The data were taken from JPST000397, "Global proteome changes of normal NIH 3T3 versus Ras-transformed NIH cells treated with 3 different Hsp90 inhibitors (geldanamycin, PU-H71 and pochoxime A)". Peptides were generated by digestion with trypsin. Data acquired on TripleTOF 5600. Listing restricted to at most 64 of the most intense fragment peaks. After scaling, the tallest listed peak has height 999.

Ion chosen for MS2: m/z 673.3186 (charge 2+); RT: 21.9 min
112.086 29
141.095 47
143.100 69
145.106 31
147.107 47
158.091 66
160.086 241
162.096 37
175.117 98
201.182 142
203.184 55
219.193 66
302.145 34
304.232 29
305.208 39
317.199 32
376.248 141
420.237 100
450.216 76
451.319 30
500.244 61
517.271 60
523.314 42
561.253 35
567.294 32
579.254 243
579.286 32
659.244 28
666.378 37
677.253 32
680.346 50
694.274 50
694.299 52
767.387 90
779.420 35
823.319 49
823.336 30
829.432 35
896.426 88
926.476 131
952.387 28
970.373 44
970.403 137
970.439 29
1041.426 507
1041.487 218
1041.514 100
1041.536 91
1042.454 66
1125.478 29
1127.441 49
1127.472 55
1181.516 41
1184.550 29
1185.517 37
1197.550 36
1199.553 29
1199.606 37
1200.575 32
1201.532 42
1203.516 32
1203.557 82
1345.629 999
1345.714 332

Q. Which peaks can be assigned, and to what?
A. imm. R-NH3 112.086 | y1-NH3 158.091 | y1 175.117 | y3-NH3 302.145 | b1 376.248 | y4 450.216 | b2 523.314 | y5-H2O 561.253 | y5 579.254 | y6-NH3 677.253 | y6 694.274 | b4 767.387 | y7 823.319 | b5 896.426 | y8-H2O 952.387 | y8 970.403 | parent 1345.629

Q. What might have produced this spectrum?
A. [+304.2054]-AFEDEMSGR (prob. 0.99)